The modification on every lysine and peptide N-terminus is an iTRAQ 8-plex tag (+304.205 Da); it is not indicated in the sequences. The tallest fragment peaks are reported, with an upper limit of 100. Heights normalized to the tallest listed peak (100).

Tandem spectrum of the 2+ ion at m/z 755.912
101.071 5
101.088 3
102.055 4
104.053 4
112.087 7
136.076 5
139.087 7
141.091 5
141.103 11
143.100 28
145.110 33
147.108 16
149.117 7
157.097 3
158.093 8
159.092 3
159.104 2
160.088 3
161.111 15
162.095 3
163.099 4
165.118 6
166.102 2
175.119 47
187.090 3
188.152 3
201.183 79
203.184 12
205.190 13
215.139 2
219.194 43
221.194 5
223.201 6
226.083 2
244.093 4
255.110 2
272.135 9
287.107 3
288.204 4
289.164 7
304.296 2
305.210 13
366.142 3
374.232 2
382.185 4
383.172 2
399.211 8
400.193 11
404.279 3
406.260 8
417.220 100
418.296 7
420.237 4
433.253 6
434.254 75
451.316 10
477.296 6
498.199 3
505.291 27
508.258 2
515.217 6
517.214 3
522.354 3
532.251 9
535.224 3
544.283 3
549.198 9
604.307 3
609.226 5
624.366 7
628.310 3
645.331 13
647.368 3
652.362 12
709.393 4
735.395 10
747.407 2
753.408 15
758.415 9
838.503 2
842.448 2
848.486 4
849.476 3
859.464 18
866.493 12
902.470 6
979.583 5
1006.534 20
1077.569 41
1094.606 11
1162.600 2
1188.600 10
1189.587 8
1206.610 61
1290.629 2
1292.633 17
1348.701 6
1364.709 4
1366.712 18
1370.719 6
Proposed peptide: EAFTIIDQNR
Conf.: high
Not ruled out: EAFTLIDQNR [very low]
Leucine and isoleucine cannot be told apart here.
Modified residues: only the fixed ones
Chemical formula: C59[13C]7H107N18[15N]O21
Matched intensity: 49%
Cleavages seen: 9 of 9
Residues the ladder does not order: none
Annotation (best match): imm(Q) 101.071, imm(E) 102.055, imm(R-NH3) 112.087, y1-NH3 158.093, y1 175.119, internal TI 215.139, internal DQ 244.093, y2-NH3 272.135, y2 289.164, cleaved tag 305.210, y3-H2O 399.211, y3-NH3 400.193, a1 406.260, y3 417.220, b1 434.254, a2 477.296, b2 505.291, y4-NH3 515.217, y4 532.251, a3 624.366, y5-NH3 628.310, y5 645.331, b3 652.362, b4-H2O 735.395, parent-NH3++ 747.407, b4 753.408, y6 758.415, a5 838.503, b5-H2O 848.486, y7 859.464, b5 866.493, b6 979.583, y8 1006.534, y9 1077.569, b7 1094.606

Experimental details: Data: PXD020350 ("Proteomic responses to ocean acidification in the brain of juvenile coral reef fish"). organism=Acanthochromis polyacanthus. Sample conditions: material: whole brain; time: juvenile, 5 weeks old; extract: protein, tryptic peptides, SCX fractionated; mixed channels: control and elevated CO2 (short-term, long-term, inter-generational) for sensitive and tolerant parental phenotypes. Cleavage enzyme: trypsin. The spectra were recorded on Q Exactive HF.